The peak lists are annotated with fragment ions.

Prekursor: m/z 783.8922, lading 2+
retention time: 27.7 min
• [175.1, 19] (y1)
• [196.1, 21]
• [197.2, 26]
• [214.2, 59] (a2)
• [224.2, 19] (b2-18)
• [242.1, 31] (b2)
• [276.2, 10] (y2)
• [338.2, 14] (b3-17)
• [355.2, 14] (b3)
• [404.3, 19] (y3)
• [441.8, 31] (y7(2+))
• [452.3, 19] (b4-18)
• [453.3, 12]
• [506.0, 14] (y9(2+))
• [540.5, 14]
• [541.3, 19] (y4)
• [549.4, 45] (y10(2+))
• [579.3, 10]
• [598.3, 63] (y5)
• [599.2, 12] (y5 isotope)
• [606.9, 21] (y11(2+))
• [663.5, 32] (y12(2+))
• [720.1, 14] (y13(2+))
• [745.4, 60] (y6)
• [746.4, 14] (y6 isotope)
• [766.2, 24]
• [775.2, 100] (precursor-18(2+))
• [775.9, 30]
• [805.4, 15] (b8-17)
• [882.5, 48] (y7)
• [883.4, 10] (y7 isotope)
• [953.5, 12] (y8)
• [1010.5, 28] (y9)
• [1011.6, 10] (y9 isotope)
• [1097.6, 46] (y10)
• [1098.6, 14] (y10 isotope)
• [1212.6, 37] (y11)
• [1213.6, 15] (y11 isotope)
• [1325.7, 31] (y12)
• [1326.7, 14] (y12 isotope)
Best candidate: QLLDSGAHFGHQTR
ID confidence: 99%
PTMs: none
Molecular formula: C67H103N23O21
Calculated mass: 1565.7699 Da
Precursor error: -0.0 ppm
Matched intensity: 87%
Protein match: Small ribosomal subunit protein uS2 (rpsB, A0QVB8)
Residues: 8-21
Organism: Mycolicibacterium smegmatis

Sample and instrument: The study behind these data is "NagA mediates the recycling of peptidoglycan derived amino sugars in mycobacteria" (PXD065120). Sample organism: Mycolicibacterium smegmatis. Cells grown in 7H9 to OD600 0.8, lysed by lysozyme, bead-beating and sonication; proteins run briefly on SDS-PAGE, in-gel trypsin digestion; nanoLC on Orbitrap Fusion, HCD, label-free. Experimental condition: material: whole cells; medium: Middlebrook 7H9; time: mid-exponential phase (OD600 0.8); genotype: wild type. Peptides were generated by digestion with trypsin. Spectra from Orbitrap Fusion. The fragment scans are low resolution (about ±0.5 m/z).